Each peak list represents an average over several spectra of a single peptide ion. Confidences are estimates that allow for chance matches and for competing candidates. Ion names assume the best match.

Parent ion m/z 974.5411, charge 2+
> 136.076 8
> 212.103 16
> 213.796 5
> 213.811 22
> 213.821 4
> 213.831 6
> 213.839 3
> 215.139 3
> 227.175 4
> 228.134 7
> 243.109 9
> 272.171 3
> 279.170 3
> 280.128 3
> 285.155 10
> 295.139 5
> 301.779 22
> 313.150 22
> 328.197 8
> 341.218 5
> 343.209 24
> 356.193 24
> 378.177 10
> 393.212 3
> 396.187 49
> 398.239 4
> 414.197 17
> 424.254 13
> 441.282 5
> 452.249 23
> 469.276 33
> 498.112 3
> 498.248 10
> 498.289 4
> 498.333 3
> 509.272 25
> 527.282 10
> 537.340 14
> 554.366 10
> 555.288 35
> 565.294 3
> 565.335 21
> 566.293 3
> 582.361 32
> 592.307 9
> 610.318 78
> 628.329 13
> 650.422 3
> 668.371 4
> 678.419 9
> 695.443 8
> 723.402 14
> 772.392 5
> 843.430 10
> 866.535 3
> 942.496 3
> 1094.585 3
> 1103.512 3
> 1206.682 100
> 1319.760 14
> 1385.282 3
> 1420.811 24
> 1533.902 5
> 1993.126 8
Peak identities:
y2 +PR: 272.17
y3 +A: 343.21
y5 +PD: 555.29
y6 +L: 668.37
y11: 1206.68
y12 +I: 1319.76
y13 +T: 1420.81
y14 +I: 1533.90
PSQ-H2O internal: 295.14
PSQ internal: 313.15
Peptide candidates:
1) (cm)-PGTTITIPSQLLLPDAPR 90%
PTMs: carboxymethylation on the N-terminus
Calculated mass: 1947.0677 Da
Backbone bonds with an ion: 8 of 17
Organism: Escherichia coli

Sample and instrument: This one is from Escherichia coli. The experiment used HCD for fragmentation.